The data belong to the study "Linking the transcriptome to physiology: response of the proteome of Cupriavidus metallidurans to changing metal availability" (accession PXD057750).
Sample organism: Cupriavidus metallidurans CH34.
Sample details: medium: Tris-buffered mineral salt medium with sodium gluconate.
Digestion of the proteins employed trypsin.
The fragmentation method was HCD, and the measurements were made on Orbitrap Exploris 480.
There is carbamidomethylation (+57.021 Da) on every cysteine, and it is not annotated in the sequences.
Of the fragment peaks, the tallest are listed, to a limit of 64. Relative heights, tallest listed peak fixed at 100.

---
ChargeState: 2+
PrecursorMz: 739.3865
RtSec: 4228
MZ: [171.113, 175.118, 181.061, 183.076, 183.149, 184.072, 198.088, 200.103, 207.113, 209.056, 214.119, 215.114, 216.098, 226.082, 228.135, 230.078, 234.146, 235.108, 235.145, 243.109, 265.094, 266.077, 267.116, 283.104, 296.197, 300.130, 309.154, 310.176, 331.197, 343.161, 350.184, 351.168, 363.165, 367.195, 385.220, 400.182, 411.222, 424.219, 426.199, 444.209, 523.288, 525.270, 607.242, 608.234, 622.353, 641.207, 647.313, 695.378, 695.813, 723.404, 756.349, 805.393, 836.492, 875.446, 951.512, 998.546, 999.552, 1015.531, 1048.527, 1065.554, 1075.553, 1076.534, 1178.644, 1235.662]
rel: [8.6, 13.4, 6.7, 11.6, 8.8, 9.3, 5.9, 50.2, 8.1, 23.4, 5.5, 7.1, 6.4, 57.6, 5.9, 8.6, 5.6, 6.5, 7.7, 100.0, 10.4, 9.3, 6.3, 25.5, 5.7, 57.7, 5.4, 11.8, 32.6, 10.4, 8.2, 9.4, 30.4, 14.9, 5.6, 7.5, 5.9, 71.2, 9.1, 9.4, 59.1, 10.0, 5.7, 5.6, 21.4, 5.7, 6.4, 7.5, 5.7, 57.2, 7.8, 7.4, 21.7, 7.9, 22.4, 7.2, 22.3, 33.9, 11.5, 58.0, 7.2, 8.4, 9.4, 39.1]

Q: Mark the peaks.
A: 310.176 is y2 +YK | 367.195 is y3 +G | 424.219 is y4 +G | 523.288 is y5 +V | 622.353 is y6 +V | 723.404 is y7 +T | 836.492 is y8 +I | 951.512 is y9 +D | 1065.554 is y10 +N | 1178.644 is y11 +I | 1235.662 is y12 +G | 243.109 is b2 +NQ | 300.130 is b3 +G | 1048.527 is y10-NH3 | 226.082 is b2-NH3 | 283.104 is b3-NH3 | 215.114 is a2 | 171.113 is internal GI | 214.119 is internal VGG | 228.135 is internal IN | 230.078 is internal ND | 343.161 is internal IND | 400.182 is internal GIND | 444.209 is internal NDIT

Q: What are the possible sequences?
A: {"NQGINDITVVGGYK": "99%"}

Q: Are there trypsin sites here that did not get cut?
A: No missed cleavages.

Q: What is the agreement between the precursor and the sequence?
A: The theoretical value, m/z 739.3859, yields a relative error of +0.8 ppm.

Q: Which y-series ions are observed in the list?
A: y2, y3, y4, y5, y6, y7, y8, y9, y10, y11 and y12.